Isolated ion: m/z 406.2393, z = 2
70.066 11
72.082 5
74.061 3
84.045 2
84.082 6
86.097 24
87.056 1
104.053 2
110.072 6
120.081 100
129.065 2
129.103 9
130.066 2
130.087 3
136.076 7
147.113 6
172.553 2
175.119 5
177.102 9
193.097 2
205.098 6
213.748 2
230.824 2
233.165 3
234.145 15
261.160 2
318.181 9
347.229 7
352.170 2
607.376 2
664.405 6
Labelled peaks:
147.113: y1 +K
234.145: y2 +S
347.229: y3 +I
607.376: y5 +FI
664.405: y6 +G
205.098: b2 +FG
352.170: b3 +F
129.103: y1-H2O
130.087: y1-NH3
177.102: a2
233.165: int FI-CO
261.160: int FI
318.181: int GFI
84.082: imm. K-NH3
86.097: imm. L/I
120.081: imm. F
Assignment: FGFIISK (0.99)
Elemental formula: C41H62N8O9
Mass error: +0.1 ppm
Share of listed intensity explained: 80%
Bonds covered: 6 of 6
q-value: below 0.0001
Protein match: Ribonuclease P protein component (rnpA, A0ACD4B6C7)
Location: 44-50
Residues the ladder does not order: none

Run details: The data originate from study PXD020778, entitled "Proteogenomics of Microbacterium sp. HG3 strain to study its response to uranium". The sample originates from Microbacterium sp. Conditions of this sample: strain: HG3. The digest was prepared with trypsin. The instrument was Q Exactive HF.